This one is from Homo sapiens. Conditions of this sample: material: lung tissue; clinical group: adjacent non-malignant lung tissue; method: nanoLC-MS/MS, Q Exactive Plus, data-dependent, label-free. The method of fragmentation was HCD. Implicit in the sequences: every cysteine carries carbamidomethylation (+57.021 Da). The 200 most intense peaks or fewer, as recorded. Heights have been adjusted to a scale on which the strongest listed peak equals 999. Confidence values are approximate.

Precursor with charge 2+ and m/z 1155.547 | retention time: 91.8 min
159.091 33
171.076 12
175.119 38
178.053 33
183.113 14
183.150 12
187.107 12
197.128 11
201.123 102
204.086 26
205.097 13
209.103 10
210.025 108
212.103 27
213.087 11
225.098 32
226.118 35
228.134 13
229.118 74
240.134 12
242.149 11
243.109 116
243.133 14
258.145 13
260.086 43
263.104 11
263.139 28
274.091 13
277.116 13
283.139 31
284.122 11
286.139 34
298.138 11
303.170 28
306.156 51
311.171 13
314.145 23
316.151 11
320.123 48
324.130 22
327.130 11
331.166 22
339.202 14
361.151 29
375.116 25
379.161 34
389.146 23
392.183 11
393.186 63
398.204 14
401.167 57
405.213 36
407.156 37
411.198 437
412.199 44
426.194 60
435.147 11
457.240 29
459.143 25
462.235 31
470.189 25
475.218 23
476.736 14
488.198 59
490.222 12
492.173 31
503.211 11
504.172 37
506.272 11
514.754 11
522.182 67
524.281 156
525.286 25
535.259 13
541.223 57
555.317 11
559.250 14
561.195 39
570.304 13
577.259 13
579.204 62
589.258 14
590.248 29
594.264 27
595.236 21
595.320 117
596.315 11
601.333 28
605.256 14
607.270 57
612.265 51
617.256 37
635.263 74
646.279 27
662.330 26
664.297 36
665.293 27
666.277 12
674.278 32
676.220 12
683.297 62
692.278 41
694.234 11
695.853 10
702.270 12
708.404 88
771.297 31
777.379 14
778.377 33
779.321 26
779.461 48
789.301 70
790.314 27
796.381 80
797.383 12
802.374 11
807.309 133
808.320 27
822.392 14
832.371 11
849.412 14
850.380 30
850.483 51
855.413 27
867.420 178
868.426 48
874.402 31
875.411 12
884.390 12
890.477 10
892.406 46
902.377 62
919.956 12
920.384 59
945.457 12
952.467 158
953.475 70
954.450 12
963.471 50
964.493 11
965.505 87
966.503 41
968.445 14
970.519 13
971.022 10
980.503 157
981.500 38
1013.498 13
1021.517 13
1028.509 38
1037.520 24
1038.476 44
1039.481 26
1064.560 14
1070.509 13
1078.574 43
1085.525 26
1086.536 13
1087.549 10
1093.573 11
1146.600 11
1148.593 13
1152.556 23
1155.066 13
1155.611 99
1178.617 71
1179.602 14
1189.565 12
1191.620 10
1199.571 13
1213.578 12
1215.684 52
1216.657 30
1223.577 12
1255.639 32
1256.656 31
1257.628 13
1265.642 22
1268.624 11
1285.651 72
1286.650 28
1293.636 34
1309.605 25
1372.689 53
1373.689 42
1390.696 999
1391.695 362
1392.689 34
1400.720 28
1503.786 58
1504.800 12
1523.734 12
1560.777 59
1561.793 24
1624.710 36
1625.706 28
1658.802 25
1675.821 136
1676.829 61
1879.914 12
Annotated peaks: {"201.123": "a2", "205.097": "GF internal", "209.103": "AH internal", "213.087": "PD internal", "225.098": "y2-H2O", "229.118": "b2", "243.109": "y2", "260.086": "SDG internal", "263.104": "FD internal", "286.139": "DGI internal", "298.138": "b3-H2O", "306.156": "PAH internal", "314.145": "y3", "316.151": "b3", "320.123": "DGF internal", "327.130": "PDN internal", "393.186": "y4-H2O", "407.156": "SDGF internal", "411.198": "y4", "412.199": "y4 iso1", "470.189": "b5-H2O", "488.198": "b5", "506.272": "y5-H2O", "524.281": "y5", "525.286": "y5 iso1", "541.223": "PDNVD internal", "595.320": "y6", "607.270": "a6", "612.265": "PDNVDA internal", "617.256": "b6-H2O", "635.263": "b6", "695.853": "y14 2+", "708.404": "y7", "779.321": "a8", "789.301": "b8-H2O", "807.309": "b8", "850.483": "y9", "902.377": "b9-H2O", "965.505": "y10", "966.503": "y10 iso1", "1064.560": "y11", "1178.617": "y12", "1293.636": "y13", "1372.689": "y14-H2O", "1373.689": "y14-H2O iso1", "1390.696": "y14", "1391.695": "y14 iso1", "1392.689": "y14 iso2", "1503.786": "y15", "1504.800": "y15 iso1", "1658.802": "y17-NH3", "1675.821": "y17", "1676.829": "y17 iso1", "1879.914": "y19"}
Top hit: N(deam)ISDGFDGIPDNVDAALALPAHS (0.98)
Mods: deamidation on N1 | Molecular formula: C100H152N26O37 | Source protein: Vitronectin (VTN, P04004) | Position in protein: 242-264 | Order not shown by the fragments: N1-I2, D7-G8, H22-S23